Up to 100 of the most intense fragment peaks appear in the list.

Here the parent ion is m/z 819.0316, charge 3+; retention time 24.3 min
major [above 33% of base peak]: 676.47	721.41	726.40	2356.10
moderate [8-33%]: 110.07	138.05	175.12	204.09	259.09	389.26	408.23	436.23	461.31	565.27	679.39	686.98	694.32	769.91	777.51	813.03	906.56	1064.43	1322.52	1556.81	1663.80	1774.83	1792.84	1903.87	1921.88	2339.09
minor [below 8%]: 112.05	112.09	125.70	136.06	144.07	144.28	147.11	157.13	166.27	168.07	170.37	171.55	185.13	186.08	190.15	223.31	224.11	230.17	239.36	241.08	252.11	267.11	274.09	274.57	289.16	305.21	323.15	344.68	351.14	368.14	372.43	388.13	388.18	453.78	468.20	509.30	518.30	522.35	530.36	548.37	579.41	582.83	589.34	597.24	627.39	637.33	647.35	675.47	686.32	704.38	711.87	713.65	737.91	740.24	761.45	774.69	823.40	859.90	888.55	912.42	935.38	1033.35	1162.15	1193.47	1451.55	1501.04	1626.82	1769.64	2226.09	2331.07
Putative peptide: EEEEEEEEEEEEK(tmtpro)EVAR (0.98)
Molecular formula: C93[13C]7H156N22[15N]2O47 | Calculated monoisotopic mass: 2454.0730 Da | Precursor error: -0.0 ppm | Matched intensity: 18% | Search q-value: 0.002 | Taxon: Rattus norvegicus
Peak labels: 175.12 is y1, 906.56 is y5, 453.78 is y5²⁺, 518.30 is y6²⁺, 582.83 is y7²⁺, 647.35 is y8²⁺, 711.87 is y9²⁺, 259.09 is b2, 388.13 is b3, 1033.35 is b8, 888.55 is y5-H2O, 509.30 is y6-H2O²⁺, 1663.80 is y11-NH3, 1792.84 is y12-NH3, 1921.88 is y13-NH3, 241.08 is b2-H2O, 813.03 is prec-H2O³⁺, 112.09 is R-NH3 immonium, 305.21 is intact tag

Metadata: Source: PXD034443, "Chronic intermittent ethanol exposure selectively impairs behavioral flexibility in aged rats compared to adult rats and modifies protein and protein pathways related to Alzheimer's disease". In terms of species, the sample is from Rattus norvegicus. Experimental condition: material: hippocampus; time: young adult (8 weeks old at start); extract: phosphopeptide enrichment; tmt mix: ethanol gavage and water gavage rats; fraction: 3. Proteolysis: trypsin. Recorded on Q Exactive HF.